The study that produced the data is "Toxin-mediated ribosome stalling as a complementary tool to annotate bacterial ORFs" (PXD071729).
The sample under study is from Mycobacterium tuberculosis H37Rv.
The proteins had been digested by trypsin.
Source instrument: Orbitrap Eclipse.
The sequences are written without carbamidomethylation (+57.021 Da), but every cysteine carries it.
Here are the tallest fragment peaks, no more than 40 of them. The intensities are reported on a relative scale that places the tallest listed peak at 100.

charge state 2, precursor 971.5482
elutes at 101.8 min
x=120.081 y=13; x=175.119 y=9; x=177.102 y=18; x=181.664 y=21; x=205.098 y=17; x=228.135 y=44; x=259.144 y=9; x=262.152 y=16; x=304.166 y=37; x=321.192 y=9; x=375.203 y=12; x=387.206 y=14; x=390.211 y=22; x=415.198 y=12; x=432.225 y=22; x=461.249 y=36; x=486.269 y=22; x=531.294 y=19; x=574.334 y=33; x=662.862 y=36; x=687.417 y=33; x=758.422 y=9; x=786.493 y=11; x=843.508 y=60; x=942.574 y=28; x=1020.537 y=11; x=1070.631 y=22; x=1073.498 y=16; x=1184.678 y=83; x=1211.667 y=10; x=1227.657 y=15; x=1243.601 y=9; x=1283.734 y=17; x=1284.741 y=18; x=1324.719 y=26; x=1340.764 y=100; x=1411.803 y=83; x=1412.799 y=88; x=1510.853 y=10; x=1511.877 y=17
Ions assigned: 175.119 y1 +R; 262.152 y2 +S; 390.211 y3 +Q; 461.249 y4 +A; 574.334 y5 +L; 687.417 y6 +L; 786.493 y7 +V; 843.508 y8 +G; 942.574 y9 +V; 1070.631 y10 +Q; 1184.678 y11 +N; 1283.734 y12 +V; 1340.764 y13 +G; 1411.803 y14 +A; 205.098 b2 +GF; 304.166 b3 +V; 432.225 b4 +Q; 531.294 b5 +V; 758.422 b8 +AGV; 415.198 b4-NH3; 177.102 a2; 228.135 internal VQ; 375.203 internal FVQ; 120.081 F immonium; 1284.741 y12 iso1; 1412.799 y14 iso1
Ranked matches:
1) GFVQVAGVNQVGVLLAQSR	confident, 99%
Chemical formula: C86H144N26O25
Monoisotopic mass: 1941.0796 Da
Matched intensity: 79%
Source protein: Possible bifunctional enzyme long-chain acyl-CoA synthase and lipase (Rv1683, O33185)
Species: Mycobacterium tuberculosis
Measured neutral mass: 1941.082 Da